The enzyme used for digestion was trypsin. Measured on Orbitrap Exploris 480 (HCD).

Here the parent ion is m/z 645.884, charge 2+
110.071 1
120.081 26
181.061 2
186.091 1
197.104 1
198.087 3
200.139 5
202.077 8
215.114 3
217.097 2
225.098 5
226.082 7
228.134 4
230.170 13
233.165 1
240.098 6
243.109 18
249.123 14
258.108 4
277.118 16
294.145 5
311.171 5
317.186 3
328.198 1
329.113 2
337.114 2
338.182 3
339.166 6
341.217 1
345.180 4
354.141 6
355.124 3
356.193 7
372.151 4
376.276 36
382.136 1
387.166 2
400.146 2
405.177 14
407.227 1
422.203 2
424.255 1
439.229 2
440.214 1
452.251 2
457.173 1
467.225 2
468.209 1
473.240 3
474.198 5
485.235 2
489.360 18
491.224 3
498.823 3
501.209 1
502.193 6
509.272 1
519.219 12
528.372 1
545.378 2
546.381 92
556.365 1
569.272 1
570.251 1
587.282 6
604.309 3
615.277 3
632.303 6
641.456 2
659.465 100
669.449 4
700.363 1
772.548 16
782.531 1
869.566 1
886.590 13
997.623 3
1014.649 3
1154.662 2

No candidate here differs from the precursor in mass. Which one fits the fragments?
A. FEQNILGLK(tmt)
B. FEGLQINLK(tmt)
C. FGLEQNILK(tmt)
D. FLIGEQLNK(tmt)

A

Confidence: 99%
Identified fragments: imm(F) at 120.08 | int. NI-CO at 200.14 | int. QN-CO at 215.11 | int. NI at 228.13 | tag ion at 230.17 | int. EQ-H2O at 240.10 | int. QN at 243.11 | a2 at 249.12 | int. EQ at 258.11 | b2 at 277.12 | int. NIL at 341.22 | int. EQN-H2O at 354.14 | int. QNI at 356.19 | int. EQN at 372.15 | y1 at 376.28 | b3-H2O at 387.17 | b3 at 405.18 | int. EQNI at 485.24 | y2 at 489.36 | a4 at 491.22 | b4-H2O at 501.21 | b4-NH3 at 502.19 | b4 at 519.22 | y3-H2O at 528.37 | y3 at 546.38 | a5 at 604.31 | b5-NH3 at 615.28 | b5 at 632.30 | y4-H2O at 641.46 | y4 at 659.47 | y5 at 772.55 | y6-NH3 at 869.57 | y6 at 886.59 | y7-NH3 at 997.62 | y7 at 1014.65